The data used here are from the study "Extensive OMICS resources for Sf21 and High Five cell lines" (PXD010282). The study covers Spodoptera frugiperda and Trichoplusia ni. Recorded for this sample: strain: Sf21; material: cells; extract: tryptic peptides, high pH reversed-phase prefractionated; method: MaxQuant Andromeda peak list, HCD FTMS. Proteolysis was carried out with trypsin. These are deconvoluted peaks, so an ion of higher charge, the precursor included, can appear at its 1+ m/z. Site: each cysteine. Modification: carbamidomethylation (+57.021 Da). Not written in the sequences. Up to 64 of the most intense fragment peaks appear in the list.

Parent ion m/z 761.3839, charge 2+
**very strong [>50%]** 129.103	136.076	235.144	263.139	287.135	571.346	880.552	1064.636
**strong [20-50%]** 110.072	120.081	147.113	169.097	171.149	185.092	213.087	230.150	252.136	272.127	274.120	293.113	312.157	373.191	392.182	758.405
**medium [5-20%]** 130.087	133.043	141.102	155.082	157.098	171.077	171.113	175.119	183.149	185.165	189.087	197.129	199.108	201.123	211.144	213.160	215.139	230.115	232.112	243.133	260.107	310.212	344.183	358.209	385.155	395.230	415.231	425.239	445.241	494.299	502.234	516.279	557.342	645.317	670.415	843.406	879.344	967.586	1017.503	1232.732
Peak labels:
- y3 +PGN, 287.135
- y4 +K, 415.231
- y5 +T, 516.279
- y6 +E, 645.317
- y7 +L, 758.405
- y9 +CV, 1017.503
- b2 +VY, 263.139
- b3 +E, 392.182
- a2, 235.144
- int LET, 344.183
- int LCV, 373.191
- int ELCV, 502.234
- immonium C(cam), 133.043
- immonium Y, 136.076
Assignment: VYELCVLETKPGN
P(correct): 98%
PTMs: only the fixed ones; Elemental formula: C67H108N16O22S; Precursor mass error: -0.8 ppm; Cleavages seen: 8 of 12; Termini: one end was not made by the enzyme; Order taken from the database: V1-Y2, C5-V6, P11-N13